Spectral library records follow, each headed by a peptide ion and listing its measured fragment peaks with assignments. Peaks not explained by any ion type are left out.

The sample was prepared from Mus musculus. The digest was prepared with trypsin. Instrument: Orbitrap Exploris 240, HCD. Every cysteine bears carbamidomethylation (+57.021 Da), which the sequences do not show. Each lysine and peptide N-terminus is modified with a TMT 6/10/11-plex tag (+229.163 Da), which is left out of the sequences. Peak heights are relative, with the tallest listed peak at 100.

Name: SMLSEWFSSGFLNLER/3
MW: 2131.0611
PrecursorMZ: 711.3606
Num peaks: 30
120.08 100 F immonium
159.09 80 W immonium
175.12 20 y1
217.10 3 internal FS-18
228.13 5 internal LN
230.17 16 cleaved tag
235.11 3 internal FS
292.13 3 internal SGF
317.20 4 b1
417.25 3 y3
448.24 13 b2
514.26 4 y4-17
531.29 15 y4
533.33 5 a3
561.33 22 b3
630.35 8 b4-18
644.37 13 y5
648.36 24 b4
749.41 19 a5
759.39 15 b5-18
777.40 88 b5
791.44 8 y6
848.46 26 y7
918.47 4 y8-17
935.49 30 y8
963.48 23 b6
1022.52 40 y9
1151.58 4 y10-18
1169.60 14 y10
1355.67 3 y11
Estimated probability: 99%

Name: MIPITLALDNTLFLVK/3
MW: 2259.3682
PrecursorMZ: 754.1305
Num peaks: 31
120.08 36 F immonium
157.13 11 internal LA-28
185.13 8 internal LA
187.14 6 internal IT-28
198.09 8 internal NT-18
215.14 8 internal IT
216.10 13 internal NT
230.17 79 cleaved tag
233.16 9 internal LF-28
261.16 6 internal LF
286.18 12 internal TLA
313.11 16 internal DNT-18
331.12 8 internal DNT
361.21 20 b1
376.28 100 y1
446.30 6 a2
474.29 85 b2
475.34 93 y2
588.43 67 y3
656.44 8 a4
684.43 35 b4
735.50 91 y4
767.47 59 b5-18
785.48 82 b5
848.58 24 y5
880.55 9 b6-18
898.56 34 b6
949.63 7 y6
969.60 58 b7
1082.68 14 b8
1197.71 16 b9
Estimated probability: 99%

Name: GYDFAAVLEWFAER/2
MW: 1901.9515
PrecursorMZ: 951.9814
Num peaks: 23
112.09 15 R-17 immonium
120.08 71 F immonium
136.08 27 Y immonium
158.09 13 y1-17
159.09 41 W immonium
175.12 46 y1
230.17 100 cleaved tag
259.20 10 a1
287.19 11 b1
422.26 14 a2
522.27 12 y4
565.28 43 b3
708.35 23 y5
712.35 14 b4
755.39 9 a5
783.39 22 b5
854.42 46 b6
1049.55 15 y8
1066.57 12 b8
1120.58 15 y9
1177.60 23 b9-18
1195.62 14 b9
1338.68 33 y11
Estimated probability: 99%

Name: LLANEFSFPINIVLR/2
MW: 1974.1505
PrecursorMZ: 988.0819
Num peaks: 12
120.08 64 F immonium
175.12 40 y1
230.17 100 cleaved tag
343.25 62 b1
456.34 20 b2
770.46 23 b5
971.61 20 y8
1004.56 19 b7
1151.63 23 b8
1448.79 28 y12
1519.82 20 y13
1632.91 26 y14
Estimated probability: 99%

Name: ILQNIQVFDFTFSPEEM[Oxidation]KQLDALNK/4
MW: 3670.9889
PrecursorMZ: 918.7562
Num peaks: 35
120.08 86 F immonium
200.14 13 internal NI-28
227.10 9 internal PE
228.13 17 internal NI
230.17 78 cleaved tag
235.11 11 internal FS
242.15 10 internal LQ
263.10 13 internal FD
343.25 19 b1
346.14 9 internal DFT-18
356.19 8 internal LQN
362.17 8 internal VFD
364.15 8 internal DFT
376.27 52 y1
456.34 34 b2
490.23 9 internal QVFD
490.32 21 y2
584.40 39 b3
603.40 14 y3
674.44 36 y4
698.44 100 b4
789.47 20 y5
811.52 60 b5
911.59 8 a6
913.52 46 y12-64^2+
939.58 77 b6
945.52 36 y12^2+
957.04 23 y13-64^2+
957.54 31 y13-64^2+ iso1
989.04 24 y13^2+
1030.58 14 y14-64^2+
1038.65 28 b7
1062.57 11 y14^2+
1185.72 10 b8
1300.75 20 b9
Estimated probability: 99%

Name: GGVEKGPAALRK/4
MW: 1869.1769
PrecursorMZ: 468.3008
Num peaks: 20
230.17 100 cleaved tag
258.18 4 y2-17^2+
344.21 5 b2
376.28 35 y1
415.29 6 a3
433.63 7 y8^3+
442.80 4 y6^2+
443.28 11 b3
465.29 13 b5^2+
471.31 11 y7^2+
493.80 49 b6^2+
515.35 18 y2-17
528.67 9 y11^3+
572.32 9 b4
577.85 34 b8^2+
613.37 26 b9^2+
628.43 14 y3-17
669.91 8 b10^2+
699.47 8 y4-17
941.61 6 y7
Estimated probability: 99%